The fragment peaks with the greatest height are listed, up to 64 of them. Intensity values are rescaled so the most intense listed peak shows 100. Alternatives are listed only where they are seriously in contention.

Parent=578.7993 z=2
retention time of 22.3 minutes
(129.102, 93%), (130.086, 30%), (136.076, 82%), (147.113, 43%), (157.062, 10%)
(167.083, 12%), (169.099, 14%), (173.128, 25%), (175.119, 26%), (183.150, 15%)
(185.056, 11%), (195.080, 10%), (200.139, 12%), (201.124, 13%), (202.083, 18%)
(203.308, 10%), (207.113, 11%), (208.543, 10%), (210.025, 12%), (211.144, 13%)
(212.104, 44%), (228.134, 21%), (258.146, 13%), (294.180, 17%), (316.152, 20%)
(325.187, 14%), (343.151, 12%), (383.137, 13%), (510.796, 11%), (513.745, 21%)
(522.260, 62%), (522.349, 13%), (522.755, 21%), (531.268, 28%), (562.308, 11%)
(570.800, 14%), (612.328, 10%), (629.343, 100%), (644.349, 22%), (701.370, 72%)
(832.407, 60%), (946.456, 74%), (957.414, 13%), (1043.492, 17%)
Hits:
#1 LPNMGINNQR 99%
Calculated monoisotopic mass: 1155.5819 Da
Precursor error: +1.9 ppm
Bonds covered: 7 of 9
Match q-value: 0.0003
Order not fixed by the main ion series: N7-Q9
Assignments:
mz,ion
946.46,y8
701.37,y6
522.26,y9²⁺
832.41,y7
531.27,y4
175.12,y1
644.35,y5
513.75,y9-NH3²⁺
1043.49,y9
183.15,a2
325.19,b3
211.14,b2

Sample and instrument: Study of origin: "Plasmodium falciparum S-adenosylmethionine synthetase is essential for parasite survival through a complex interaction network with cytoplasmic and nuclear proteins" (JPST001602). Sample conditions: organism: Plasmodium falciparum; strain: NF54; extract: streptavidin pull-down of biotinylated proteins; method: nanoLC-MS/MS Orbitrap Exploris 480 DDA positive mode. Proteins were subjected to digestion with trypsin. Peptide fragmentation: HCD.